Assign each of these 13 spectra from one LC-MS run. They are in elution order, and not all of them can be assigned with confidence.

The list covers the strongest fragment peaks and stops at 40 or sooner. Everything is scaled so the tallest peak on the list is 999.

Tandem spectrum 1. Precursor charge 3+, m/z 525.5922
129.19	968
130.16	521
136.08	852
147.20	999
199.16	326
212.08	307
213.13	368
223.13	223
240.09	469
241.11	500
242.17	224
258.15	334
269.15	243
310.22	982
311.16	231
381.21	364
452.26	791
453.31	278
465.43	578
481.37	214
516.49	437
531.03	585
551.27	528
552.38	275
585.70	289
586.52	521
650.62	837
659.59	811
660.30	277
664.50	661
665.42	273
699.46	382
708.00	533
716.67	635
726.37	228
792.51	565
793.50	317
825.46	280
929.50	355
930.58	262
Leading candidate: [+42.0106]-TNEQMHQLVAAYK (confidence 0.85)
Peak identities:
147.20: y1
310.22: y2
129.19: y1-H2O
136.08: immonium Y
659.59: y11++
452.26: y4
664.50: y6
716.67: y12++
531.03: y9++
465.43: y8++
792.51: y7
551.27: y5
241.11: b2-NH3
381.21: y3
929.50: y8
258.15: b2
793.50: y7 isotope
453.31: y4 isotope
665.42: y6 isotope
930.58: y8 isotope

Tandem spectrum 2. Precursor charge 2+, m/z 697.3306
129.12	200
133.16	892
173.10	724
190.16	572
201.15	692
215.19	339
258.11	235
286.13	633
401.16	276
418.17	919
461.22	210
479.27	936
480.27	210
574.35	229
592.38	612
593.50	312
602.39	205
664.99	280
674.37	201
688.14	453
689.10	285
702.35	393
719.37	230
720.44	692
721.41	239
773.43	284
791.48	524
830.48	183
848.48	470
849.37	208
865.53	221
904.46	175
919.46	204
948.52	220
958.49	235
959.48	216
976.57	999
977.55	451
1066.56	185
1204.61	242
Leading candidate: EIVHIQAGQC[+125.0477]GN (confidence 0.50) or EIVHLQAGQC[+125.0477]GN (confidence 0.50)
Peak identities, assuming the first:
976.57: b9
479.27: b4
418.17: y3
133.16: y1
173.10: y2-NH3
720.44: b6
592.38: b5
190.16: y2
791.48: b7
848.48: b8
688.14: precursor-H2O++
977.55: b9 isotope
702.35: b6-H2O
215.19: a2
593.50: b5 isotope
773.43: b7-H2O
401.16: y3-NH3
1204.61: b10
721.41: b6 isotope
958.49: b9-H2O
574.35: b5-H2O
948.52: a9
480.27: b4 isotope
461.22: b4-H2O
849.37: b8 isotope
674.37: y6
830.48: b8-H2O

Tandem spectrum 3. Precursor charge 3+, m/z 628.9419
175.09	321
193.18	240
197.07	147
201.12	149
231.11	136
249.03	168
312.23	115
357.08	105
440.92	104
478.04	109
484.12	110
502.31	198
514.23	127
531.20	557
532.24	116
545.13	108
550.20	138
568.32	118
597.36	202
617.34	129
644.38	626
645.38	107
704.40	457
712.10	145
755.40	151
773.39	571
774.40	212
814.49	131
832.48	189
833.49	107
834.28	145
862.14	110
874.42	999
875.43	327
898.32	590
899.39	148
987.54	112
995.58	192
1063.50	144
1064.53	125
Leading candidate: M[+15.9949]TN[+0.9840]GFSGADLTEIC[+125.0477]QR (confidence 0.95)
Peak identities:
874.42: y6
644.38: y4
898.32: b9
773.39: y5
531.20: y3
875.43: y6 isotope
175.09: y1
774.40: y5 isotope
249.03: b2
899.39: b9 isotope
712.10: b7
550.20: b5-H2O
231.11: b2-H2O
514.23: y3-NH3
568.32: b5
532.24: y3 isotope
987.54: y7
645.38: y4 isotope

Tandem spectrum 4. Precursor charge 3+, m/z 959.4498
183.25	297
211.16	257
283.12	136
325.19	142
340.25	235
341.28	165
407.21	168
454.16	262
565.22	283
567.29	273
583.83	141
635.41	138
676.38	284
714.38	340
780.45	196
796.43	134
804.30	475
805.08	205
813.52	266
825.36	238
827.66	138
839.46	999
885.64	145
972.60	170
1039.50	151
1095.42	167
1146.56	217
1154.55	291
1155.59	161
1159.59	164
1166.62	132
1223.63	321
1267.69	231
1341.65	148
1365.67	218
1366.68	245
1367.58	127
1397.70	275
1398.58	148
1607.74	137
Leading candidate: HTGPGILSM[+15.9949]ANAGPNTN[+0.9840]GSQFFIC[+125.0477]TAK (confidence 0.50)
Peak identities:
1223.63: b13
676.38: b7
211.16: a2
1365.67: b26++
1095.42: b11
1341.65: y11
583.83: b12++
827.66: y14++
1166.62: b12

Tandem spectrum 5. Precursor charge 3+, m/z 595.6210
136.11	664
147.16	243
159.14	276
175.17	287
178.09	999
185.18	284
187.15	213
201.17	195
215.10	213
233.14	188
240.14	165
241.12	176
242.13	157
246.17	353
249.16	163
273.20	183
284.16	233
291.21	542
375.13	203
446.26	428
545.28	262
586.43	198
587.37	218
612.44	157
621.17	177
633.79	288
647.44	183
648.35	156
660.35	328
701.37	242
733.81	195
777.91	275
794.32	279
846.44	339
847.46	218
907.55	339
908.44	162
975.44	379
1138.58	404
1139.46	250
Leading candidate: [+42.0106]-YLAEKYEWDVAEAR (confidence 0.85)
Peak identities:
178.09: a1
136.11: immonium Y
291.21: a2
446.26: y4
1138.58: y9
975.44: y8
246.17: y2
846.44: y7
660.35: y6
633.79: y10++
175.17: y1
159.14: immonium W
545.28: y5
1139.46: y9 isotope
847.46: y7 isotope
375.13: y3
733.81: y12++
273.20: y5++
647.44: b5
621.17: b9++

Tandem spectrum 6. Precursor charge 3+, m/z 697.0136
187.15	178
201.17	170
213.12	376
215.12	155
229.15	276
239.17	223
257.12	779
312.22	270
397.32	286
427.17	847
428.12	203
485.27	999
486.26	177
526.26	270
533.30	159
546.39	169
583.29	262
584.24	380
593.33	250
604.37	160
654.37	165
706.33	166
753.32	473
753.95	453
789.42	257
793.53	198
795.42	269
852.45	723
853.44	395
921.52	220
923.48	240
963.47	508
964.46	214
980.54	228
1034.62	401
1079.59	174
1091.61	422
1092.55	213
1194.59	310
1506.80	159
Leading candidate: [+42.0106]-VDIDVPDVDVQGPDWHLK (confidence 0.85)
Peak identities:
485.27: b4
257.12: b2
852.45: y7
753.32: y13++
853.44: y7 isotope
584.24: b5
1194.59: y10
397.32: y3
229.15: a2
795.42: y6
583.29: y4
980.54: y8
239.17: b2-H2O
486.26: b4 isotope
1079.59: y9
546.39: b10-H2O++
1506.80: b14

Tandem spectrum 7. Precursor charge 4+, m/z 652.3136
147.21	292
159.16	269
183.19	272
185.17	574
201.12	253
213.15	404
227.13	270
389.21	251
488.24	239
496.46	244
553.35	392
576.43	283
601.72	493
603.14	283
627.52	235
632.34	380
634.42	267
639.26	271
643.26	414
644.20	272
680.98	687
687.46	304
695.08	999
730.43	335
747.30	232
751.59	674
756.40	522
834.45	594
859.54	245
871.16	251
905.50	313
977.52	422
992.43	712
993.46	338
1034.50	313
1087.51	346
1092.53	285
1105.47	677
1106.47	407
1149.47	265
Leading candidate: [+42.0106]-TTFFHHEYPWILSASDDQTIR (confidence 0.50)
Peak identities:
695.08: b10++
992.43: y9
1105.47: b8 or y10
751.59: y13++ or b11++
834.45: y7
601.72: b9++
553.35: y10++ or b8++
632.34: y5
1087.51: b8-H2O
993.46: y9 isotope
905.50: y8
1034.50: y17++
227.13: b2-H2O
159.16: immonium W
389.21: y3
747.30: y6

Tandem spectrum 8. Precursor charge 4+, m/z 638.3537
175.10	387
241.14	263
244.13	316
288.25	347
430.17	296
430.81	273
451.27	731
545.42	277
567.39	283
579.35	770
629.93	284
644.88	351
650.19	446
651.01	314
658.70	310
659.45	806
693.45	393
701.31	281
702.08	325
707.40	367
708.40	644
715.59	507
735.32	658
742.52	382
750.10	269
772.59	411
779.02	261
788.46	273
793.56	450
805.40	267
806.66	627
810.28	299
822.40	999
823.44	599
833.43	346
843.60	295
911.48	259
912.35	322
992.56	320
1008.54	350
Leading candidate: [+42.0106]-IIHTDIKPENILLSVNEQYIR (confidence 0.90)
Peak identities:
822.40: y6
579.35: y4
451.27: y3
735.32: b6
708.40: y5
823.44: y6 isotope
715.59: b12++
175.10: y1
1008.54: y8
288.25: y2
545.42: b9++
805.40: y6-NH3
241.14: a2

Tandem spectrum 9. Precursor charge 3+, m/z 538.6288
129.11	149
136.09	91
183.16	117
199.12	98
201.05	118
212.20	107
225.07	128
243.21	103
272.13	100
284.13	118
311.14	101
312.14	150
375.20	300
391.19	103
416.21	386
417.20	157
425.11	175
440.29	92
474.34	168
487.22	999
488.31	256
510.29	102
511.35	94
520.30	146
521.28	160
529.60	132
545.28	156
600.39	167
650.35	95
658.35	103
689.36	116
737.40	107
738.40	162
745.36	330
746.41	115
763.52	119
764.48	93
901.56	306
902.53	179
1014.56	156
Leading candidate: [+26.0157]-FGANAILGVSLAVC[+125.0477]K (confidence 0.90)
Peak identities:
487.22: b5
416.21: b4
745.36: y6
901.56: y8
375.20: y2
488.31: b5 isotope
902.53: y8 isotope
474.34: y3
1014.56: y9
545.28: y4
129.11: y1-H2O
284.13: b3-H2O
746.41: y6 isotope
658.35: y5

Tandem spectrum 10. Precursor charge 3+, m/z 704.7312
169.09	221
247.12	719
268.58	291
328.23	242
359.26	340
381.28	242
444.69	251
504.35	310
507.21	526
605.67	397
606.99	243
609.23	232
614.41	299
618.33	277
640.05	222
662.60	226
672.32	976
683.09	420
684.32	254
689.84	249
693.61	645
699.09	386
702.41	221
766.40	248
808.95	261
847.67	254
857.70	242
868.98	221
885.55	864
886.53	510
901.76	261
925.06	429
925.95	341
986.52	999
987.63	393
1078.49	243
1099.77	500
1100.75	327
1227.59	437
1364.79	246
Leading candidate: KLEEIIHQITNVEALIAR, carrying a sodium ion in place of a proton (+21.982 Da) at an undetermined site (confidence 0.40)
Peak identities:
986.52: y9
672.32: y6
885.55: y8
507.21: b8++
886.53: y8 isotope
1099.77: y10
1227.59: b10 or y11
925.06: b16-H2O++
683.09: y12++
987.63: y9 isotope
699.09: precursor-H2O+++
359.26: y3
1100.75: y10 isotope
614.41: y11++ or b10++
618.33: b5-NH3
1364.79: y12

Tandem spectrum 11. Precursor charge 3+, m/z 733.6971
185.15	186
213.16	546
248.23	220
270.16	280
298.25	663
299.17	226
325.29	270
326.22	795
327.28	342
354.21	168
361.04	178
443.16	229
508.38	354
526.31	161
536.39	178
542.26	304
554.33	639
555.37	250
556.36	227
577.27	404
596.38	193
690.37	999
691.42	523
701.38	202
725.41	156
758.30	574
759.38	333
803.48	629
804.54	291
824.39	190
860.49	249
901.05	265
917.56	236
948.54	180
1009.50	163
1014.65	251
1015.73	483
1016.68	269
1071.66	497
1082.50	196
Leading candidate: [+26.0157]-IWC[+125.0477]FGPDGTGPNILTDITK (confidence 0.90)
Peak identities:
690.37: y6
326.22: b2
298.25: a2
554.33: b3
803.48: y7
758.30: b5
691.42: y6 isotope
1071.66: y10
577.27: y5
759.38: b5 isotope
804.54: y7 isotope
1014.65: y9
555.37: b3 isotope
917.56: y8
248.23: y2
701.38: b4
536.39: y10++
1009.50: b8-H2O
526.31: a3

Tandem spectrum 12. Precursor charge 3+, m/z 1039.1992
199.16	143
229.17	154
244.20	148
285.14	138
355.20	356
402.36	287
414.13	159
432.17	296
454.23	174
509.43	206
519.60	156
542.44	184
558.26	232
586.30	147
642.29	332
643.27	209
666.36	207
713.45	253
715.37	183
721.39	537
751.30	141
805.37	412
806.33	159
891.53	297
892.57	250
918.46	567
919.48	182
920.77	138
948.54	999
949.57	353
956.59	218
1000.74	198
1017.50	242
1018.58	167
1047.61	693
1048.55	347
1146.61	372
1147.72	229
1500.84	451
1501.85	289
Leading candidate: [+42.0106]-LM[+15.9949]EPIYLVEIQC[+125.0477]PEQVVGGIYGVLNR (confidence 0.70)
Peak identities:
948.54: y9
1047.61: y10
918.46: b7
721.39: y6
1500.84: y14
805.37: b6
1146.61: y11 or b9
949.57: y9 isotope
1048.55: y10 isotope
642.29: b5
891.53: y8
432.17: b3
1501.85: y14 isotope
402.36: y3
1017.50: b8
558.26: y5
509.43: b8++
919.48: b7 isotope
1018.58: b8 isotope
414.13: b3-H2O
806.33: b6 isotope
751.30: y14++
285.14: b2-H2O

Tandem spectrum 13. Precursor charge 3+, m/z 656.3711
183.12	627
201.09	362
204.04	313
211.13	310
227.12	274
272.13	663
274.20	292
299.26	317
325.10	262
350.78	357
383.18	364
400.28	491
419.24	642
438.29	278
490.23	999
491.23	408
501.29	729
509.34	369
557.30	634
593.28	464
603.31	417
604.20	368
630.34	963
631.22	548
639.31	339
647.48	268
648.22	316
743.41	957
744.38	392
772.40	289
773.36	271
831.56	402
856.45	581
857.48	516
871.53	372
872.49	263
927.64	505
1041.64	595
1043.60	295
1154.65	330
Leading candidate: [+42.0106]-TGAFALPILNALLETPQR (confidence 0.90)
Peak identities:
490.23: b5
630.34: y5
743.41: y6
501.29: y4
272.13: b3
419.24: b4
183.12: b2-H2O
1041.64: y9
856.45: y7
927.64: y8
400.28: y3
603.31: b6
491.23: b5 isotope
744.38: y6 isotope
201.09: b2
1154.65: y10

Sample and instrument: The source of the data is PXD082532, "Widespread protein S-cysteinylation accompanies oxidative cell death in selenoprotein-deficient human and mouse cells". Organisms in this study: Homo sapiens and Mus musculus. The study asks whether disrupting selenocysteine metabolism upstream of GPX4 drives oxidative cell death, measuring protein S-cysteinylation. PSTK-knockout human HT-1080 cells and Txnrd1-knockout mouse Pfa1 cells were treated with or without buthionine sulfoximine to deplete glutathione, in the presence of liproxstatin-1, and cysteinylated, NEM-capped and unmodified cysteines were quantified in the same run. Recorded for this sample: extract: in-gel tryptic digest. Proteins were digested with trypsin. Precursors were fragmented using HCD; instrument: Orbitrap Fusion Lumos. Fragments were measured at unit resolution, so match them within 0.5 m/z.